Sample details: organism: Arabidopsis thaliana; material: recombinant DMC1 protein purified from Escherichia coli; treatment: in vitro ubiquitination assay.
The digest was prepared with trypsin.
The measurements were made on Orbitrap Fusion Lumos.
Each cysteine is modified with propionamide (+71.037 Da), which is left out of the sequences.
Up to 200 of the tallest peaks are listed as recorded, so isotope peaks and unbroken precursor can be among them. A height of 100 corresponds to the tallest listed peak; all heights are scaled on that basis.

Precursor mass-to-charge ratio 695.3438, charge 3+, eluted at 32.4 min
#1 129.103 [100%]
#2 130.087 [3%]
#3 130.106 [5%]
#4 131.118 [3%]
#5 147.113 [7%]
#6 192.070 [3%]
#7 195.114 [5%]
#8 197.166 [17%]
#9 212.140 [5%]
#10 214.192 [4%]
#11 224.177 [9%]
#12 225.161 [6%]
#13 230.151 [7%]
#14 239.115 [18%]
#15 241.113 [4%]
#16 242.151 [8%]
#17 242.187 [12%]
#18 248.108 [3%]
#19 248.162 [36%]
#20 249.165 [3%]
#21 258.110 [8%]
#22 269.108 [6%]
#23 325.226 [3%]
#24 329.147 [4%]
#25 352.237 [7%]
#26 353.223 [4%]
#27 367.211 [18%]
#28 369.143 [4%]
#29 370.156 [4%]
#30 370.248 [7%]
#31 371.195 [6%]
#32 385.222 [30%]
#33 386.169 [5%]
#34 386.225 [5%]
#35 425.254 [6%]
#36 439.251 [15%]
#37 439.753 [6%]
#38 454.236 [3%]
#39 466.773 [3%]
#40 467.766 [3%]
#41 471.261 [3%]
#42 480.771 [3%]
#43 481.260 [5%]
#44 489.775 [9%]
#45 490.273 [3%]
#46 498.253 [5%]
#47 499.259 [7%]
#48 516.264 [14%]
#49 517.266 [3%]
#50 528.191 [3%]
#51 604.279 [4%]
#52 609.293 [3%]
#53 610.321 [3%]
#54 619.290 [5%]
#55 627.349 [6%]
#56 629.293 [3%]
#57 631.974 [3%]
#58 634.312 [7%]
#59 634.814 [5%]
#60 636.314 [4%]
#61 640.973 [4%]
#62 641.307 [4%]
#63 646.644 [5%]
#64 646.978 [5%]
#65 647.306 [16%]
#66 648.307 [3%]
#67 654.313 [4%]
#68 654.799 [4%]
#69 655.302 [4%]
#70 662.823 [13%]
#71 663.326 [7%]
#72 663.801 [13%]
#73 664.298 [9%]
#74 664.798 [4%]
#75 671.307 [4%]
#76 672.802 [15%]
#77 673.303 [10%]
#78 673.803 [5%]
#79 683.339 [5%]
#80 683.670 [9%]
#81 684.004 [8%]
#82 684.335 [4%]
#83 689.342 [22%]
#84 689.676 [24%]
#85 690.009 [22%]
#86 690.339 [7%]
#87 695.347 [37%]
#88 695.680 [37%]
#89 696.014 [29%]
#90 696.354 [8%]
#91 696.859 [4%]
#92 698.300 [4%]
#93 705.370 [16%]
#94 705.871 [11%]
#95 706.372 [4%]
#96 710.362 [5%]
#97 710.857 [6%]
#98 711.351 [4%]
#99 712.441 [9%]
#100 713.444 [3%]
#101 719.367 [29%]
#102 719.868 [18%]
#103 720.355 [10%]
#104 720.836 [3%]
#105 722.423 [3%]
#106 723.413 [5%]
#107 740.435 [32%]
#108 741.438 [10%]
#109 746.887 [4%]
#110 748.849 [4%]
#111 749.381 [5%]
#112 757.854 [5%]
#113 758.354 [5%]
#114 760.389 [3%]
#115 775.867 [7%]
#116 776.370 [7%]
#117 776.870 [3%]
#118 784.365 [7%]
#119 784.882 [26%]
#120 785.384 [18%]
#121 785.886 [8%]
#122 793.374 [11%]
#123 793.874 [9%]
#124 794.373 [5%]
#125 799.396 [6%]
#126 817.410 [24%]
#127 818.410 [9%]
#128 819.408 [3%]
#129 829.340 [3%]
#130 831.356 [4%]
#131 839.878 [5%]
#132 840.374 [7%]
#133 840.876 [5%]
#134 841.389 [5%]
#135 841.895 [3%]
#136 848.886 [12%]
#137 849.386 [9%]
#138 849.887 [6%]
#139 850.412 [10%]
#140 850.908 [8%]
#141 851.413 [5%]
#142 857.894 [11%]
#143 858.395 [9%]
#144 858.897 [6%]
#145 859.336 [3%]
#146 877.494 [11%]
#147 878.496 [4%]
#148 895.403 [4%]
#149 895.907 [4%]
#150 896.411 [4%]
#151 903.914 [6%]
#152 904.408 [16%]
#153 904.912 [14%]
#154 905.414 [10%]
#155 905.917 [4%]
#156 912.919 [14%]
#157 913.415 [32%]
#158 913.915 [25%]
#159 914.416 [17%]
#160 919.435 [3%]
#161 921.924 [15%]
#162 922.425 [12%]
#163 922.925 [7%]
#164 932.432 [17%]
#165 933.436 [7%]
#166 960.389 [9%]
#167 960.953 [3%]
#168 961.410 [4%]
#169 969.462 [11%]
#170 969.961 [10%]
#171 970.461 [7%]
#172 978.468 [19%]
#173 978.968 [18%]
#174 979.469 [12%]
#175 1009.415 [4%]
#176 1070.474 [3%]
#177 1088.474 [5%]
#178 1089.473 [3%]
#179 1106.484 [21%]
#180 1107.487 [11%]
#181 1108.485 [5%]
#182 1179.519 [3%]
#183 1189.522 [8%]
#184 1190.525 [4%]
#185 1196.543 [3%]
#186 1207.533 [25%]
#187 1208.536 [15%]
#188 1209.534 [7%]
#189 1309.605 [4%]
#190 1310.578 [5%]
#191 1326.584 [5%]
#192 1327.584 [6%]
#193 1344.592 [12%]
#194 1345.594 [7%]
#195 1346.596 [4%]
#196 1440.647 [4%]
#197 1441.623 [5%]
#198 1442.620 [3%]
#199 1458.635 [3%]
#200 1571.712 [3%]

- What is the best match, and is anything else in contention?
  KLQEAGIHTCN[+0.9840]GLMMHTK (secure, 99%)

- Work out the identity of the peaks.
  y1-H2O = 129.10, prec 3+ isotope = 695.68, prec 3+ = 695.35, y2 = 248.16, y16-NH3 2+ = 913.42, b7 = 740.44, y3 = 385.22, prec 3+ 2nd isotope = 696.01, b13 2+ = 719.37, b14 2+ = 784.88, y16-NH3 2+ isotope = 913.92, y10 = 1207.53, prec-H2O 3+ isotope = 689.68, y7 = 817.41, prec-H2O 3+ 2nd isotope = 690.01, prec-H2O 3+ = 689.34, y9 = 1106.48, y17 2+ = 978.47, b13 2+ isotope = 719.87, int HT = 239.12, b14 2+ isotope = 785.38, y3-H2O = 367.21, y17 2+ isotope = 978.97, y16-NH3 2+ 2nd isotope = 914.42, y8 = 932.43, y5 = 647.31, y11 2+ = 672.80, b8 2+ = 439.25, y10 isotope = 1208.54, y16 2+ = 921.92, y16-H2O 2+ = 912.92, y4 = 516.26, y11-H2O 2+ = 663.80, b12 2+ = 662.82, y15-H2O 2+ = 848.89, y17 2+ 2nd isotope = 979.47, y11 = 1344.59, y16 2+ isotope = 922.43, b2 = 242.19, y15 2+ = 857.89, y14 2+ = 793.37, y9 isotope = 1107.49, b8 = 877.49, b17 2+ = 969.46, y11 2+ isotope = 673.30, b7 isotope = 741.44, b17 2+ isotope = 969.96, b15 2+ = 850.41, y14 2+ isotope = 793.87, y11-H2O 2+ isotope = 664.30, y15 2+ isotope = 858.40, y7 isotope = 818.41, b2-H2O = 224.18, y15-H2O 2+ isotope = 849.39, a7 = 712.44, b9 2+ = 489.78, b14 2+ 2nd isotope = 785.89, int QE = 258.11, int LQ = 242.15, b15 2+ isotope = 850.91, y10-H2O = 1189.52, prec 3+ 3rd isotope = 696.35, b11 2+ = 634.31, y16 2+ 2nd isotope = 922.93, y2-H2O = 230.15, y11 isotope = 1345.59, y14-H2O 2+ = 784.37, y8 isotope = 933.44, b17 2+ 2nd isotope = 970.46, prec-H2O 3+ 3rd isotope = 690.34, b12 2+ isotope = 663.33, b3 = 370.25, y1 = 147.11, b3-H2O = 352.24, y10 2nd isotope = 1209.53, int MH = 269.11, y7-H2O = 799.40, int LQE = 371.20, b6 = 627.35, b13-NH3 2+ = 710.86, y15-H2O 2+ 2nd isotope = 849.89, b8 2+ isotope = 439.75, y15 2+ 2nd isotope = 858.90, y11-H2O isotope = 1327.58, b2-NH3 = 225.16, y9-H2O = 1088.47, y14 2+ 2nd isotope = 794.37, y13 2+ = 757.85, y1-H2O isotope = 130.11, y11-H2O = 1326.58, b7-NH3 = 723.41, b13-H2O 2+ = 710.36, y9 2nd isotope = 1108.49, y13 2+ isotope = 758.35, y11 2+ 2nd isotope = 673.80, int QEAG = 386.17, b15 2+ 2nd isotope = 851.41, b11 2+ isotope = 634.81, y3 isotope = 386.23, y4-H2O = 498.25, b9-NH3 2+ = 481.26, y12-NH3 = 1440.65, b12-NH3 2+ = 654.31, y10-H2O isotope = 1190.53, y11-H2O 2+ 2nd isotope = 664.80, a2 = 214.19, b8 isotope = 878.50, int MHT = 370.16, int MH-CO = 241.11, y11 2nd isotope = 1346.60, b3-NH3 = 353.22, y13-H2O 2+ = 748.85, int QEA = 329.15, y4 isotope = 517.27, b17-NH3 2+ = 960.95, y2 isotope = 249.17, y12-NH3 2+ = 720.84, b9 2+ isotope = 490.27, int HTCN[+0.9840] = 528.19, b9-H2O 2+ = 480.77, a7 isotope = 713.44, y9-H2O isotope = 1089.47, b7-H2O = 722.42, y5 isotope = 648.31, b6-NH3 = 610.32, y6 = 760.39, y7 2nd isotope = 819.41, y1-NH3 = 130.09, y5-H2O = 629.29

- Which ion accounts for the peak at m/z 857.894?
  What appears at m/z 857.894 is y15 2+, namely the last 15 residues (EAGIHTCNGLMMHTK), charge 2+.

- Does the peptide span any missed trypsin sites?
  The peptide has 1, after K1.